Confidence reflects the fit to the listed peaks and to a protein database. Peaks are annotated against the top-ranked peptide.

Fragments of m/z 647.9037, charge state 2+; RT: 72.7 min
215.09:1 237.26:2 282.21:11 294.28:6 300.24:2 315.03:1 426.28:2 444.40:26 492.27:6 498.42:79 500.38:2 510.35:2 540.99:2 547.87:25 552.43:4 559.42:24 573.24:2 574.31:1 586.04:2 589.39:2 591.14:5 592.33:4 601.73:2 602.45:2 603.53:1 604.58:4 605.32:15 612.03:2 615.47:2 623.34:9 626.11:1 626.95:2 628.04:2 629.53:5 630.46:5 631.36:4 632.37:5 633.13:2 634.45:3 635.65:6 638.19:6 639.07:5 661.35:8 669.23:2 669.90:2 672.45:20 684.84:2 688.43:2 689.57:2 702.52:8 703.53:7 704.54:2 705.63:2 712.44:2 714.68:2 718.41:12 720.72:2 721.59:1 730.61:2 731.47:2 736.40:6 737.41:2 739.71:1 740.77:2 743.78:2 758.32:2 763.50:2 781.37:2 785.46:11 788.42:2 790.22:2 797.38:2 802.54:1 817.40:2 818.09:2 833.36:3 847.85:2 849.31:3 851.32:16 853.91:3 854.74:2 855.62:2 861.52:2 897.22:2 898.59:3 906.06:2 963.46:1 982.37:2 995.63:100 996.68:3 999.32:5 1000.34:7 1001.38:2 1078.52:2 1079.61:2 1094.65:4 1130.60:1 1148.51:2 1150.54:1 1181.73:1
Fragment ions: {"444.40": "y(4)", "559.42": "y(5)", "672.45": "y(6)", "785.46": "y(7)", "898.59": "y(8)", "995.63": "y(9)", "498.42": "y(9)++", "1094.65": "y(10)", "547.87": "y(10)++", "510.35": "b(5)", "623.34": "b(6)", "736.40": "b(7)", "851.32": "b(8)", "282.21": "b(3)-H2O", "492.27": "b(5)-H2O", "605.32": "b(6)-H2O", "718.41": "b(7)-H2O", "737.41": "b(7) 13C", "996.68": "y(9) 13C"}
Interpretation: ISVPLLLDPSIK (very high, 99%)
Modifications: none
Formula: C61H107N13O17
Theoretical neutral mass: 1293.7908 Da
Error: +1.6 ppm
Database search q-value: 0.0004
Measured neutral mass: 1293.793 Da
Order not fixed by the main ion series: I1-S2, P9-K12

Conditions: Organism(s): Magallana gigas. Sample details: material: gill mitochondria. Enzyme used for proteolysis: trypsin. The experiment used CID for fragmentation. Fragment tolerance: 0.5 m/z.